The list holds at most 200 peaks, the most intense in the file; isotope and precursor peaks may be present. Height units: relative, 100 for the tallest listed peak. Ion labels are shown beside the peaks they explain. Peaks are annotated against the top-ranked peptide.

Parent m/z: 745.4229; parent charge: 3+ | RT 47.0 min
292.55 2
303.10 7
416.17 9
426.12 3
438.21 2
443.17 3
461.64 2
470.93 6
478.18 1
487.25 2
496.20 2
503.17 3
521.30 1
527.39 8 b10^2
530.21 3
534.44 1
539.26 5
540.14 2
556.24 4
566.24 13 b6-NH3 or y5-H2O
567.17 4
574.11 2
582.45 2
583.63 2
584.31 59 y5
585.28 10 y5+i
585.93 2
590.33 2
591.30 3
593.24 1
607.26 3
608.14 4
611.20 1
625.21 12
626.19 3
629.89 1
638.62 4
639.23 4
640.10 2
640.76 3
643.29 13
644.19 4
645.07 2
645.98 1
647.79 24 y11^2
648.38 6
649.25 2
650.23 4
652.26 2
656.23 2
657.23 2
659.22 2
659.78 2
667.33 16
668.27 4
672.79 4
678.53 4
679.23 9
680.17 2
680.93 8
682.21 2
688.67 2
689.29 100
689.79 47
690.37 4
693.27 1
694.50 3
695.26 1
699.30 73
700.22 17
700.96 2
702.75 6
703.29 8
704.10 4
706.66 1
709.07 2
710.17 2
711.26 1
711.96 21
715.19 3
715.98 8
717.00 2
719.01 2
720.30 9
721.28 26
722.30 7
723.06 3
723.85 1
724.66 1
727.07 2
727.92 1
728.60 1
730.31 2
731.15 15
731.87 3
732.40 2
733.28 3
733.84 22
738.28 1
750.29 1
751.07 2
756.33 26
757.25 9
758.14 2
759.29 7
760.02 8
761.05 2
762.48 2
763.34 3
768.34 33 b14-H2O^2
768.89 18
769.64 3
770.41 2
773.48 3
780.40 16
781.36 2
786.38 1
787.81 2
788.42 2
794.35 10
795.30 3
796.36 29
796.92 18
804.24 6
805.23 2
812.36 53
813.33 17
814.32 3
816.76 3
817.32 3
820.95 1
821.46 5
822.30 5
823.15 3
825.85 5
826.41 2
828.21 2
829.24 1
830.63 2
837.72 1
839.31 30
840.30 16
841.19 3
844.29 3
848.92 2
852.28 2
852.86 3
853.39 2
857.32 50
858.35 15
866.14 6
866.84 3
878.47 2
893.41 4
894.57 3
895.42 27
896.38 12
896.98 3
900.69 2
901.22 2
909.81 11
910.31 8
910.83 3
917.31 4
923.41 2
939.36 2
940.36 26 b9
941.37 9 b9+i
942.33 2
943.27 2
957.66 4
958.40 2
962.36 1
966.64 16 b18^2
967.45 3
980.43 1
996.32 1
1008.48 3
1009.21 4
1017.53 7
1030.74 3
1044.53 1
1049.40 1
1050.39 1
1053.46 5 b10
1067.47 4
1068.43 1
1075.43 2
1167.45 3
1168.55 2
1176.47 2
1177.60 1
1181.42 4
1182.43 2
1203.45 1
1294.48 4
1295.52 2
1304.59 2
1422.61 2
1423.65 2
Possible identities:
1. GSRPQGPFLIADKWPALPRK (0.90)
Modifications: none; Molecular formula: C104H164N30O25; Calculated monoisotopic mass: 2233.2484 Da; Explained intensity: 15%; Bond coverage: 4 of 19; Source protein: Matrix metalloproteinase-9 (MMP9, P14780); Protein positions: 547-566

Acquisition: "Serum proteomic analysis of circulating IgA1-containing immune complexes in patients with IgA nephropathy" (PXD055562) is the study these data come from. The origin of the sample is Homo sapiens. The study asks which serum proteins travel with IgA1 in circulating immune complexes in IgA nephropathy. Serum IgA1 from patients and healthy controls was purified and separated by size exclusion chromatography into three molecular forms: immune complexes, polymeric IgA1 and monomeric IgA1. Each form was proteolytically digested and its proteome profiled by LC-MS. Proteolysis: trypsin. The instrument was LTQ Orbitrap Velos. Fragment m/z values are accurate only to about 0.5.